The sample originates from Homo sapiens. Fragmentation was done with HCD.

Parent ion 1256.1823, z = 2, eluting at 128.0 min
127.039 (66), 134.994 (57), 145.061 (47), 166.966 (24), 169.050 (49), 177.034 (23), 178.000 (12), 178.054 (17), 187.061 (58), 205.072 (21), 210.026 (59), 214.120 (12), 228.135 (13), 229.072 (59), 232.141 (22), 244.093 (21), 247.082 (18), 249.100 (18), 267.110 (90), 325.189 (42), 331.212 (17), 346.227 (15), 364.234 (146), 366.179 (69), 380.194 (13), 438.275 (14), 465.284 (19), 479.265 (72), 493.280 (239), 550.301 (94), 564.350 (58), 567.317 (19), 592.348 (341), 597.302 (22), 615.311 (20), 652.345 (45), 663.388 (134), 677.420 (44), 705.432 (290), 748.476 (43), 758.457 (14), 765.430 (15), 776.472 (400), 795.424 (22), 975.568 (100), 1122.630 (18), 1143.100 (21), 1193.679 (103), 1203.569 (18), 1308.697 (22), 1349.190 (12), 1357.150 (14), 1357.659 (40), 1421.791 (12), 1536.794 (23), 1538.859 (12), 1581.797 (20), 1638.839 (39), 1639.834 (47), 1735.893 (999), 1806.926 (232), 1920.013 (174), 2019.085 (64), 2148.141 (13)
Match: LIHEVLAPGC(cam)LDAFPLLSAYVGR, almost certain
Precursor error: +5.8 ppm; Bond coverage: 16 of 22; Measured neutral mass: 2510.350 Da; Order not fixed by the main ion series: G9-C10, P15-L16, S18-Y20, G22-R23
Annotated peaks: y2 at 232.141; internal HE-18 at 249.100; internal HE at 267.110; y3 at 331.212; b3-18 at 346.227; b3 at 364.234; internal HEV at 366.179; internal IHE at 380.194; a4 at 465.284; internal IHEV at 479.265; b4 at 493.280; a5 at 564.350; b5 at 592.348; y6 at 652.345; b6 at 705.432; a7 at 748.476; b7-18 at 758.457; y7 at 765.430; b7 at 776.472; y9 at 975.568; y10 at 1122.630; y21^2 at 1143.100; y11 at 1193.679; y12 at 1308.697; y13 at 1421.791; b14 at 1536.794; y15 at 1638.839; y15 13C at 1639.834; y16 at 1735.893; y17 at 1806.926; y18 at 1920.013; y19 at 2019.085; y20 at 2148.141